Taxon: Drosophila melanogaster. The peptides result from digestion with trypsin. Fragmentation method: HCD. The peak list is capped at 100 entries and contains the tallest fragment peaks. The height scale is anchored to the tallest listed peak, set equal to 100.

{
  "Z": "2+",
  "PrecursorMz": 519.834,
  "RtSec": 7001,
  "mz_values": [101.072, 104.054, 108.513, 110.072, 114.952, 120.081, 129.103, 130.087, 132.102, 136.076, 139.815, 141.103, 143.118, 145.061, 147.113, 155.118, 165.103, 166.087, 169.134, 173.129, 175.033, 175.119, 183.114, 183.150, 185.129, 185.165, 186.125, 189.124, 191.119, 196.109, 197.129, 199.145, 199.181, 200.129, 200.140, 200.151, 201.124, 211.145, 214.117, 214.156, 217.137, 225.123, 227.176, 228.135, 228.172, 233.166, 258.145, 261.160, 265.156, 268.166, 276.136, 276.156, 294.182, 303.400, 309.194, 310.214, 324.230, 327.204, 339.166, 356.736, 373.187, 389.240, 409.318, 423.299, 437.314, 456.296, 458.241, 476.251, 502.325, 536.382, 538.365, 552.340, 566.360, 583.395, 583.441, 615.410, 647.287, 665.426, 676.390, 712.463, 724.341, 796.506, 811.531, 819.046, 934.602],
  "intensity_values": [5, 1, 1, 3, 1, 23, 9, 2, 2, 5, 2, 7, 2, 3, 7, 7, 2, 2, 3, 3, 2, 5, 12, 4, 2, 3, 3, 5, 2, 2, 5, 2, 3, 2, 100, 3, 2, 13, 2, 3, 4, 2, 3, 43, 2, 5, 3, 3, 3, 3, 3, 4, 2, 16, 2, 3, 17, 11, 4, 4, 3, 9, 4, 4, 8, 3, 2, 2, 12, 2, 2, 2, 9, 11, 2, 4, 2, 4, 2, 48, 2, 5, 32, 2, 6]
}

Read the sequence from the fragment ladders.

The 2+ precursor ion, m/z 519.834, has neutral mass 1037.653 Da.

y ladder as read from the C-terminus, with water plus a proton (19.018) as the base:
y1 147.113: +128.095 = K
y2 276.156: +129.043 = E
y3 389.240: +113.084 = L/I
y4 502.325: +113.085 = L/I
y5 615.410: +113.085 = L/I
y6 712.463: +97.053 = P
y7 811.531: +99.068 = V
Step from the final y ion to the whole peptide (MH+): 227.13 = possibly A + R, or L/I + N, or Q + V (order not shown)

The b ions, taken from the N-terminus, build up from a proton (1.007):
b2 228.135: +227.128 = possibly A + R, or L/I + N, or Q + V (order not shown)
b3 327.204: +99.069 = V

What the steps support is [gap 227.128]VPLLLEK; they leave the rest open. L stands for leucine or isoleucine, which have the same mass.

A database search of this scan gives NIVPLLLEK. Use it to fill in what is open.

NI accounts for the 227.128 gap (calc. 227.127).
Its calculated mass is 1037.648 Da, and the precursor gives 1037.653.

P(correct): 99%
Annotation: y_1 +K = 147.113, y_2 +E = 276.156, y_3 +L = 389.240, y_4 +L = 502.325, y_5 +L = 615.410, y_6 +P = 712.463, y_6^2 = 356.736, y_7 +V = 811.531, b_2 +NI = 228.135, b_3 +V = 327.204, y_1-18 = 129.103, y_1-17 = 130.087, y_2-18 = 258.145, b_3-18 = 309.194, a_2 = 200.140, internal-VP-28 = 169.134, internal-PL-28 = 183.150, internal-VP = 197.129, internal-LL-28 = 199.181, internal-PL = 211.145, internal-LL = 227.176, internal-IVP = 310.214, internal-PLL = 324.230, internal-IVPL = 423.299, internal-PLLL = 437.314, internal-PLLLE = 566.360